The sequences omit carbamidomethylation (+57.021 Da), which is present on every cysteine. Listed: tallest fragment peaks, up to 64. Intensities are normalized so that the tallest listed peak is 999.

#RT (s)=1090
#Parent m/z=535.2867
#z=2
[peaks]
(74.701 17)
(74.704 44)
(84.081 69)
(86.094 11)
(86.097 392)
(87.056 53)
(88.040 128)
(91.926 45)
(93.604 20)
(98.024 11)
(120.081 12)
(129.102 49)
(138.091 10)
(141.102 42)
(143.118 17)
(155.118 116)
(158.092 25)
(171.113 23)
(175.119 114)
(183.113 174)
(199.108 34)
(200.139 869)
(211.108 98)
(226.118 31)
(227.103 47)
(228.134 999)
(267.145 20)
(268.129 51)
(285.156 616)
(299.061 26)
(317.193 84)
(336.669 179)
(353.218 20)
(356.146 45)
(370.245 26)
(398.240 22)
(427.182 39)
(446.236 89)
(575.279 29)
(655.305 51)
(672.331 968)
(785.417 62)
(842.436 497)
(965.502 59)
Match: NLGLPEEAAR
How sure: 99%
Molecular formula: C45H76N14O16 | Intensity explained: 86% | Bond coverage: 7 of 9 | Protein match: Hdig domain protein (COPRO5265_1124, B5Y9I6) | Precursor neutral mass: 1068.559 Da | Stretches of unproven order: N1-L2
Ions assigned: 228.134 [b2] | 672.331 [y6] | 200.139 [a2] | 285.156 [b3] | 842.436 [y8] | 86.097 [Imm-L/I] | 336.669 [y6^2] | 175.119 [y1] | 211.108 [b2-NH3] | 446.236 [y4] | 317.193 [y3] | 785.417 [y7] | 87.056 [a1] | 655.305 [y6-NH3] | 268.129 [b3-NH3] | 227.103 [internal PE] | 356.146 [internal PEE] | 427.182 [internal PEEA] | 199.108 [internal PE-CO] | 575.279 [y5] | 370.245 [a4] | 158.092 [y1-NH3] | 171.113 [internal LG] | 398.240 [b4] | 267.145 [b3-H2O] | 143.118 [internal LG-CO]

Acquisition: Experimental condition: organism: SEM1b microbial consortium (Ruminiclostridium thermocellum, Coprothermobacter proteolyticus, Methanothermobacter thermautotrophicus and others); material: cells from culture; medium: spruce cellulose medium; time: 13 h. The digestion used trypsin. MS instrument: Q Exactive | fragmentation: HCD.